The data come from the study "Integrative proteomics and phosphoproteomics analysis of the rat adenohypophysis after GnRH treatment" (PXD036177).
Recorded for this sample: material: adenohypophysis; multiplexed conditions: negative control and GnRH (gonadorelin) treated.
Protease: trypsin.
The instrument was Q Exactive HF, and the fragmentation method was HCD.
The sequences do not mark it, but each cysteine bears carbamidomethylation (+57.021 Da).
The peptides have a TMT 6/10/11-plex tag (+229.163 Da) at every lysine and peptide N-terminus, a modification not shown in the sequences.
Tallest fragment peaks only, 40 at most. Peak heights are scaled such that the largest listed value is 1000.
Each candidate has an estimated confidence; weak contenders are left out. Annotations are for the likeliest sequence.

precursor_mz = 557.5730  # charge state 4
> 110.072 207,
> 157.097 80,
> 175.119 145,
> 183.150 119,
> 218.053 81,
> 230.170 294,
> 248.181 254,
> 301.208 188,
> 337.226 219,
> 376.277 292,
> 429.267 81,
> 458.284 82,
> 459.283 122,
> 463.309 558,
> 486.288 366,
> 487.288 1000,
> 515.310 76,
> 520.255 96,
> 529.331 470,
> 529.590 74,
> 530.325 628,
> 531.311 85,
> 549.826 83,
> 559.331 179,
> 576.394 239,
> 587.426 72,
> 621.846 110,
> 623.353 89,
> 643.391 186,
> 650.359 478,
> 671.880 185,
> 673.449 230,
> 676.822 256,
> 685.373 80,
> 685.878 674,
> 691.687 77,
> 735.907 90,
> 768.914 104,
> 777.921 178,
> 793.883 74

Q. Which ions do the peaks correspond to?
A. 376.277 = y1+ +K; 463.309 = y2+ +S; 576.394 = y3+ +L; 673.449 = y4+ +P; 337.226 = y4++; 429.267 = y6++ +PS; 587.426 = b1+ +K; 549.826 = b6++; 621.846 = b8++ +GS; 650.359 = b9++ +G; 685.878 = b10++ +A; 777.921 = b12++ +PS; 768.914 = b12-H2O++; 230.170 = intact tag

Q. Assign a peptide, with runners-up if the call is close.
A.
1. KPGNNEGSGAPSPLSK [very high]

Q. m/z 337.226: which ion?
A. The peak at m/z 337.226 belongs to y4++, i.e. the last 4 residues (PLSK), charge 2+.

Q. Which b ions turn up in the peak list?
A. b1, b6, b8, b9, b10 and b12.

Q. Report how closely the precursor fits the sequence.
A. We calculate m/z 557.5717, so the error is +2.3 ppm.

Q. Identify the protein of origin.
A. Clathrin coat assembly protein AP180 (Snap91, Q05140), residues 289 to 304.